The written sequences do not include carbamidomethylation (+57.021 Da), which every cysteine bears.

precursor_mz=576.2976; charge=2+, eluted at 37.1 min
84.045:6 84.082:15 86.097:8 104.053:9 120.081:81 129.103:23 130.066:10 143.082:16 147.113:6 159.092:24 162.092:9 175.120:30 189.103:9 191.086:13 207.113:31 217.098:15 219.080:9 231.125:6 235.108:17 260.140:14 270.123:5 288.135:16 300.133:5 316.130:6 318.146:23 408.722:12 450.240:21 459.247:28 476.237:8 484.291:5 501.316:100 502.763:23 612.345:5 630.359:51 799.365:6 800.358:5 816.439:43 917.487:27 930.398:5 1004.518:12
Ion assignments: y1 = 175.120, y4 = 501.316, y5 = 630.359, y6 = 816.439, y6++ = 408.722, y7 = 917.487, y7++ = 459.247, y8 = 1004.518, y8++ = 502.763, b2 = 235.108, y4-NH3 = 484.291, y5-H2O = 612.345, y7-H2O++ = 450.240, b2-H2O = 217.098, b3-H2O = 318.146, a2 = 207.113, internal TW-CO = 260.140, internal TW-H2O = 270.123, internal TW = 288.135, internal WE = 316.130, immonium E-H2O = 84.045, immonium K-NH3 = 84.082, immonium F = 120.081, immonium W = 159.092
Candidate: FSTWEPTKR
How sure: 0.99
Theoretical neutral mass: 1150.5771 Da | Precursor error: +3.1 ppm | Explained intensity: 80% | Cleavages seen: 6 of 8 | Source protein: Ubiquitin carboxyl-terminal hydrolase 22 (USP22, Q9UPT9) | Neutral mass: 1150.581 Da | Order taken from the database: P6-K8

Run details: The sample analysed here came from Homo sapiens. Recorded for this sample: treatment: SP1 motif DNA; method: label-free; reduction/alkylation: TCEP and MMTS. Protease used: trypsin. Fragmentation used: HCD.